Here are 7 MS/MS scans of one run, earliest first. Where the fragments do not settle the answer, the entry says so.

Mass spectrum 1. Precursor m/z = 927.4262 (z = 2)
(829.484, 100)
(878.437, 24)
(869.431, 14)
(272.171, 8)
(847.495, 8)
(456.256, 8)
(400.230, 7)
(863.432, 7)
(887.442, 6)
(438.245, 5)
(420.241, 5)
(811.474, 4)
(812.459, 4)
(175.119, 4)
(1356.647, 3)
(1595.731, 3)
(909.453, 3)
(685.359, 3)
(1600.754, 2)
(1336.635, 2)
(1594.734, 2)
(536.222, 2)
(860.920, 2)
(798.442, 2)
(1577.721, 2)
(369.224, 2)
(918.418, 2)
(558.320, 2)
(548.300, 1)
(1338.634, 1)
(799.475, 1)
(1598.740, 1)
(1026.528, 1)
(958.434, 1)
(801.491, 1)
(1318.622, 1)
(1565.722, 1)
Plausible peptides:
1. [+304.2071]-DQHLNNSSSS[+79.9663]PQR	uncertain
2. [+304.2071]-DQHLNNSS[+79.9663]SSPQR	outside chance
3. [+304.2071]-DQHLNNS[+79.9663]SSSPQR	outside chance
4. [+304.2071]-DQHLNNSSS[+79.9663]SPQR	outside chance
The peaks do not settle the modification site.
Fragment ions (top candidate): [(175.119, "y1"), (400.230, "y3"), (420.241, "b1"), (548.300, "b2"), (685.359, "b3"), (798.442, "b4"), (878.437, "p-H3PO4^2"), (918.418, "p-H2O^2"), (958.434, "y9-H3PO4"), (1026.528, "b6"), (1336.635, "y12-H3PO4"), (1356.647, "b10-H3PO4")]

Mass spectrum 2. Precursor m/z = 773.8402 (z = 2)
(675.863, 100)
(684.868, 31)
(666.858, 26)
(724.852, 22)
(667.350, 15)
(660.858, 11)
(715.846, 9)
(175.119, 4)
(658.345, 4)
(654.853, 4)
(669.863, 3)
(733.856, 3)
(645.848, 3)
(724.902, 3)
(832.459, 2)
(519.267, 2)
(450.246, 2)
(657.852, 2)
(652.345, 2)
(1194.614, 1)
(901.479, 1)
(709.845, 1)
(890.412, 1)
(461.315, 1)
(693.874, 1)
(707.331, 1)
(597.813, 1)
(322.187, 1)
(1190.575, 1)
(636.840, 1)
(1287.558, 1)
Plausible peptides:
1. [+304.2071]-RS[+79.9663]QSSS[+79.9663]QFR	uncertain
2. [+304.2071]-RSQSS[+79.9663]S[+79.9663]QFR	outside chance
3. [+304.2071]-RSQS[+79.9663]SS[+79.9663]QFR	outside chance
The peaks do not settle the modification site.
Fragment ions (top candidate): [(175.119, "y1"), (322.187, "y2"), (450.246, "y3"), (461.315, "b1"), (519.267, "y4-H3PO4"), (724.852, "p-H3PO4^2"), (832.459, "b5-H3PO4")]

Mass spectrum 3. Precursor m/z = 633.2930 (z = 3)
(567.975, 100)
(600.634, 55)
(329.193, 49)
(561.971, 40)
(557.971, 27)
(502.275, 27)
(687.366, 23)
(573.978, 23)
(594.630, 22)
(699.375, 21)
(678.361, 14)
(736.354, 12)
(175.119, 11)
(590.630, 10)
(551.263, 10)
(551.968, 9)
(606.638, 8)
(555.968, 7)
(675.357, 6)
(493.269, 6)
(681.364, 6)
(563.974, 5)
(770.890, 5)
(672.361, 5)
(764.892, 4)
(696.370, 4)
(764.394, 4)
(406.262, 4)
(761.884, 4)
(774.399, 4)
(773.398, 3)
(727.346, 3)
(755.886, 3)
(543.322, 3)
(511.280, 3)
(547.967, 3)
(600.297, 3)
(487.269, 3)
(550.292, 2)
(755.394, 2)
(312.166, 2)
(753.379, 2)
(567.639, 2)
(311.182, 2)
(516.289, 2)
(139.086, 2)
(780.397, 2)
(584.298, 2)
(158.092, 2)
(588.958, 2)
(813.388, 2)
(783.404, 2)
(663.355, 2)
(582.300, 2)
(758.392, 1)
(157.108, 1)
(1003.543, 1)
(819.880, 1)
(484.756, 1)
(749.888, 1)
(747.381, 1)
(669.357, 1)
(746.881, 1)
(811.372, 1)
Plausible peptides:
1. [+304.2071]-THSS[+79.9663]PPRAPSS[+79.9663]PGR	favoured
2. [+304.2071]-THS[+79.9663]SPPRAPSS[+79.9663]PGR	outside chance
The peaks do not settle the modification site.
Fragment ions (top candidate): [(157.108, "y1-H2O"), (158.092, "y1-NH3"), (175.119, "y1"), (311.182, "y3-H2O"), (312.166, "y3-NH3"), (329.193, "y3"), (406.262, "b1"), (502.275, "y10-H3PO4^2"), (543.322, "b2"), (551.263, "y10^2"), (582.300, "y6-H3PO4"), (600.634, "p-H3PO4^3"), (699.375, "b4-H3PO4"), (736.354, "b11-H3PO4^2"), (813.388, "b13-H3PO4^2"), (1003.543, "y10-H3PO4")]

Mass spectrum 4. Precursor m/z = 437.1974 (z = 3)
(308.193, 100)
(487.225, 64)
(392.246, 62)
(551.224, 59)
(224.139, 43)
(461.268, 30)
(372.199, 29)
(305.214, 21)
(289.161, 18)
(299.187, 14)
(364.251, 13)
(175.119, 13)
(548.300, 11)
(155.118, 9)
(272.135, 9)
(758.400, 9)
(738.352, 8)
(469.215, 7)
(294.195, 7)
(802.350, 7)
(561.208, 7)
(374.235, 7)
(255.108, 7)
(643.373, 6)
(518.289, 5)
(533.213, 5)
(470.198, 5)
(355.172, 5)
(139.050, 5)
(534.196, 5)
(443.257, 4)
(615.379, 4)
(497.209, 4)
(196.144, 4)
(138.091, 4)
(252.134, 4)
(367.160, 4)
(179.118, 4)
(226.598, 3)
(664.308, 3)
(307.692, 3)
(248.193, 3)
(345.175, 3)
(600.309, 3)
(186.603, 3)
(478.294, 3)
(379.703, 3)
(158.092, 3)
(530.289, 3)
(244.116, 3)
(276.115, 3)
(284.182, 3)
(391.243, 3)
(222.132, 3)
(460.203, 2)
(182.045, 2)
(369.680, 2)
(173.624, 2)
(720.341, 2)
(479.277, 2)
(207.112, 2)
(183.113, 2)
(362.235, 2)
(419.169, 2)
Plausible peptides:
1. [+304.2071]-SSS[+79.9663]LDM[+15.9949]NR	probable
2. [+304.2071]-SS[+79.9663]SLDM[+15.9949]NR	outside chance
The peaks do not settle the modification site.
Mods: a TMTpro tag on the N-terminus, phosphorylation on S3 and oxidation on M6 | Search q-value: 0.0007
Fragment ions (top candidate): [(158.092, "y1-NH3"), (175.119, "y1"), (244.116, "y4-CH4SO^2"), (272.135, "y2-NH3"), (276.115, "y4^2"), (289.161, "y2"), (305.214, "cleaved tag"), (364.251, "a1"), (372.199, "y3-CH4SO"), (392.246, "b1"), (419.169, "y3-NH3"), (461.268, "b2-H2O"), (479.277, "b2"), (487.225, "y4-CH4SO"), (533.213, "y4-H2O"), (534.196, "y4-NH3"), (548.300, "b3-H3PO4"), (551.224, "y4"), (600.309, "y5-CH4SO"), (664.308, "y5")]

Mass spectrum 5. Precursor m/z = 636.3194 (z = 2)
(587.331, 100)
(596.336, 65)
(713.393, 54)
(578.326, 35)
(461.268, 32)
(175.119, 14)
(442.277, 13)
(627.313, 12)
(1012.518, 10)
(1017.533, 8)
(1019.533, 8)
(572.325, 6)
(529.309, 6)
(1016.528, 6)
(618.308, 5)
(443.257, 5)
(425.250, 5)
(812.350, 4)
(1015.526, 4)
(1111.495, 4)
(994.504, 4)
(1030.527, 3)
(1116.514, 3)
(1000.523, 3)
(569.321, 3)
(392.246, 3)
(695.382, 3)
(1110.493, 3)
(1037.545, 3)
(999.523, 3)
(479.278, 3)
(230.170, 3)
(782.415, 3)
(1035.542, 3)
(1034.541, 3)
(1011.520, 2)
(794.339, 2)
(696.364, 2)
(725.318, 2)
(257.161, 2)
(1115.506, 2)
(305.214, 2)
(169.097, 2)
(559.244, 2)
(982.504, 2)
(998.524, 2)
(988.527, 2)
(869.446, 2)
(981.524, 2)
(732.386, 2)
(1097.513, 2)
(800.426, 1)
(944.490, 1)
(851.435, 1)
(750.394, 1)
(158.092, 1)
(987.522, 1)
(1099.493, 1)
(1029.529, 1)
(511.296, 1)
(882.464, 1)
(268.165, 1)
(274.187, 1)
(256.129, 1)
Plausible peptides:
1. [+304.2071]-SS[+79.9663]PSSPAVR	probable
Mods: a TMTpro tag on the N-terminus and phosphorylation on S2 | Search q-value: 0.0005
Fragment ions: [(158.092, "y1-NH3"), (169.097, "PA internal"), (175.119, "y1"), (256.129, "SPA internal"), (257.161, "y2-NH3"), (268.165, "PAV internal"), (274.187, "y2"), (305.214, "cleaved tag"), (392.246, "b1"), (425.250, "y4-NH3"), (442.277, "y4"), (461.268, "b2-H3PO4"), (511.296, "y5-H2O"), (529.309, "y5"), (559.244, "b2"), (587.331, "p-H3PO4^2"), (627.313, "p-H2O^2"), (695.382, "y7-H2O"), (696.364, "y7-NH3"), (713.393, "y7"), (725.318, "b4-H2O"), (732.386, "b5-H3PO4"), (782.415, "y8-H3PO4"), (812.350, "b5-H2O"), (1097.513, "b8")]

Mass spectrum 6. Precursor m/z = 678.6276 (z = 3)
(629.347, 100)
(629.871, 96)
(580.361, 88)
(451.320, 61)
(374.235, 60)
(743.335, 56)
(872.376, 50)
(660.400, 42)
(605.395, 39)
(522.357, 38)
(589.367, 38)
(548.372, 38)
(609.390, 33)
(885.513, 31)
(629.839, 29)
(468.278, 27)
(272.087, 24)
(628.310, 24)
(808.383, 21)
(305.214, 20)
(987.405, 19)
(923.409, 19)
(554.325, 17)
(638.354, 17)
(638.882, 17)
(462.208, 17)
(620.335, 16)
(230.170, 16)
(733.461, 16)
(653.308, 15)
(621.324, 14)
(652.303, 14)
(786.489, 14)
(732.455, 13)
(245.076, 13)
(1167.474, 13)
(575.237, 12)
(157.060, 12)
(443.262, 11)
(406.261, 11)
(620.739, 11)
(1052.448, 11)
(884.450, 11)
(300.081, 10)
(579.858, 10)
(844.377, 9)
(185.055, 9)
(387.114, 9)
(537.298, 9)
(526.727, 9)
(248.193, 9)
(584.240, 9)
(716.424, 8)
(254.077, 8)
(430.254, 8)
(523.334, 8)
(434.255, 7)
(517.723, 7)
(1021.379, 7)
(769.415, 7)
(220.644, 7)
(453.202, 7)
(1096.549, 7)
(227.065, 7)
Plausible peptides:
1. [+304.2071]-TMS[+79.9663]SDDEDC[+57.0215]SAK[+304.2071]	uncertain
2. [+304.2071]-TMSS[+79.9663]DDEDC[+57.0215]SAK[+304.2071]	outside chance
The peaks do not settle the modification site.
Fragment ions (top candidate): [(305.214, "cleaved tag"), (406.261, "b1"), (451.320, "y1"), (522.357, "y2"), (537.298, "b2"), (609.390, "y3"), (769.415, "y4"), (808.383, "b5-H3PO4"), (884.450, "y5"), (923.409, "b6-H3PO4"), (1021.379, "b6"), (1052.448, "b7-H3PO4"), (1167.474, "b8-H3PO4")]

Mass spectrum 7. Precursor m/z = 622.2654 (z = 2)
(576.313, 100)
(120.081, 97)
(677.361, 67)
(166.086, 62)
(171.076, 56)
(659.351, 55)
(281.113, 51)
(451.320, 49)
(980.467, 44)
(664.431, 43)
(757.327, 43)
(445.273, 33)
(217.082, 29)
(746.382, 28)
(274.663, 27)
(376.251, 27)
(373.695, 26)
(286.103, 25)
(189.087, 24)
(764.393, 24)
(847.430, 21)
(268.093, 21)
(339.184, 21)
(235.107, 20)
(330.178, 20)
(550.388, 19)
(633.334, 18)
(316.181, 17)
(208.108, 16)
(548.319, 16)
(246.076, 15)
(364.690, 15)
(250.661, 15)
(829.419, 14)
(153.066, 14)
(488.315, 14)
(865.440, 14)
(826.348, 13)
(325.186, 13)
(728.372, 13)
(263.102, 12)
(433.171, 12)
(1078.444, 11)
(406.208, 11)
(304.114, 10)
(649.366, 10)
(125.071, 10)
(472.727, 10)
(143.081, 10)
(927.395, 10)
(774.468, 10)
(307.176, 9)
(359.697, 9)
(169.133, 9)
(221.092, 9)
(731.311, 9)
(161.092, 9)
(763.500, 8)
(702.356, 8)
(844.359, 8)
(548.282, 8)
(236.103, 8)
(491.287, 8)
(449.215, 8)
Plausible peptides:
1. [+304.2071]-AS[+79.9663]MTSTDF	secure
Mods: a TMTpro tag on the N-terminus and phosphorylation on S2 | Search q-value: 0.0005
Fragment ions: [(120.081, "immonium F"), (161.092, "TS-CO internal"), (166.086, "y1"), (171.076, "TS-H2O internal"), (189.087, "TS internal"), (217.082, "TD internal"), (263.102, "y2-H2O"), (281.113, "y2"), (286.103, "STD-H2O internal"), (304.114, "STD internal"), (376.251, "b1"), (445.273, "b2-H3PO4"), (576.313, "b3-H3PO4"), (677.361, "b4-H3PO4"), (757.327, "b4-H2O"), (764.393, "b5-H3PO4"), (844.359, "b5-H2O"), (865.440, "b6-H3PO4"), (980.467, "b7-H3PO4"), (1078.444, "b7")]

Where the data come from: The sample was sourced from Homo sapiens. Sample details: run type: fraction series; extract: Fe-NTA phosphopeptide enrichment; fraction: 19. For digestion, trypsin was used. For these measurements the instrument was Orbitrap Ascend and fragmentation was done by HCD.